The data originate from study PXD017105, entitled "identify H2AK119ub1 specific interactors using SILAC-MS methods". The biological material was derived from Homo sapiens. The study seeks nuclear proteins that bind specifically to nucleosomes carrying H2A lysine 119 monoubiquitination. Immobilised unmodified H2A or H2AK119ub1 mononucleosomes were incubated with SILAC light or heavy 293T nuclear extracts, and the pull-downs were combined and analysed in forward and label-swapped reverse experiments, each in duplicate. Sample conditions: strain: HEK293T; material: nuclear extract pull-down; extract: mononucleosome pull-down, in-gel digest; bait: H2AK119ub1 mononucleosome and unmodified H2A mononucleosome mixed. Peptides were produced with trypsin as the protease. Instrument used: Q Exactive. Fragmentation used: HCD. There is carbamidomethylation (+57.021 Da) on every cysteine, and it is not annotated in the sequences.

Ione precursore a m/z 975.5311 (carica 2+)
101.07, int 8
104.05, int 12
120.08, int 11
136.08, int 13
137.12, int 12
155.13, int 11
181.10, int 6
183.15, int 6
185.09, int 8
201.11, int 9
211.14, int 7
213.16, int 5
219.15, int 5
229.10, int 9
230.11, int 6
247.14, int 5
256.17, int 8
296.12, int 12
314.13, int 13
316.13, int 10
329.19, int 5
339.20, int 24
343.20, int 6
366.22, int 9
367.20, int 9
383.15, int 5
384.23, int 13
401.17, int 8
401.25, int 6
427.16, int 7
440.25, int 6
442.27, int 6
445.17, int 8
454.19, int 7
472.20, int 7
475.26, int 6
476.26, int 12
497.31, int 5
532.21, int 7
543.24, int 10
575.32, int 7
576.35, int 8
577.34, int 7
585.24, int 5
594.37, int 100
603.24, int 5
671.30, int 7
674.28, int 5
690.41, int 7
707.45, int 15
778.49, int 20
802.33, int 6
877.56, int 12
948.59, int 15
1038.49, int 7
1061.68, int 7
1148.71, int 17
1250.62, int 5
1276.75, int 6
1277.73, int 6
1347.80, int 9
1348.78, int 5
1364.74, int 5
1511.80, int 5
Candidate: MPSESAAQSLAVALPLQTK(+8), 0.99
PTMs: a heavy SILAC label on K19
Molecular formula: C78[13C]6H144N20[15N]2O28S
Explained intensity: 77%
Source protein: Pleiotropic regulator 1 (PLRG1, O43660)
Location: 117-135
Fragment ions:
101.07	imm Q
104.05	imm M
137.12	y1-H2O
155.13	y1
183.15	int. LP-CO
185.09	int. PS
201.11	a2
211.14	int. LP
229.10	b2
230.11	int. QT
256.17	y2
296.12	int. PSE-H2O
314.13	int. PSE
316.13	b3
339.20	int. PLQ
343.20	int. LQT
366.22	y3-H2O
367.20	y3-NH3
384.23	y3
401.17	int. PSES
427.16	b4-H2O
440.25	int. PLQT
445.17	b4
472.20	int. PSESA
497.31	y4
532.21	b5
543.24	int. PSESAA
576.35	y5-H2O
577.34	y5-NH3
585.24	b6-H2O
594.37	y5
603.24	b6
674.28	b7
707.45	y6
778.49	y7
802.33	b8
877.56	y8
948.59	y9
1061.68	y10
1148.71	y11
1276.75	y12
1347.80	y13